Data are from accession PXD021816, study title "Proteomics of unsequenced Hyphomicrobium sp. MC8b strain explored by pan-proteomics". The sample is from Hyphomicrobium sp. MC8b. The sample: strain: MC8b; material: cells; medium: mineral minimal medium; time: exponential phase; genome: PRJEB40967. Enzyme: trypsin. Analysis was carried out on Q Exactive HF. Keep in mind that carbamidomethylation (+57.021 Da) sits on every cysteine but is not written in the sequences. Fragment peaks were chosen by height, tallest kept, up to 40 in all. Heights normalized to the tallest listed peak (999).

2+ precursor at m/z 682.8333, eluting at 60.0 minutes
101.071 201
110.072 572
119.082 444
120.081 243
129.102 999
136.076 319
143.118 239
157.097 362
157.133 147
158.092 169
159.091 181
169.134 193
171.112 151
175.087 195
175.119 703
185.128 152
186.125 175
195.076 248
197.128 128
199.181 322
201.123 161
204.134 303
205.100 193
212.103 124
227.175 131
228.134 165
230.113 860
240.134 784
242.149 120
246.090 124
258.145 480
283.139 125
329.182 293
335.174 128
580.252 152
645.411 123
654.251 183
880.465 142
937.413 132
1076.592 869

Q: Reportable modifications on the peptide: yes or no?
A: Negative.

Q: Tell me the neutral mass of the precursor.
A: First m/z − 1.00728, then × 2: 1363.652 Da.

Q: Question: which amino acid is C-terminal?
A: It is glycine (G).

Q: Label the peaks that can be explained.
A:
  204.134 y2 +KG
  335.174 y3 +M
  580.252 y5 +NM
  937.413 y8 +EDI
  258.145 b3 +GSI
  329.182 b4 +A
  186.125 y2-H2O
  240.134 b3-H2O

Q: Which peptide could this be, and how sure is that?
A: GSIAVEDINMMKG
Estimated confidence: secure, 99%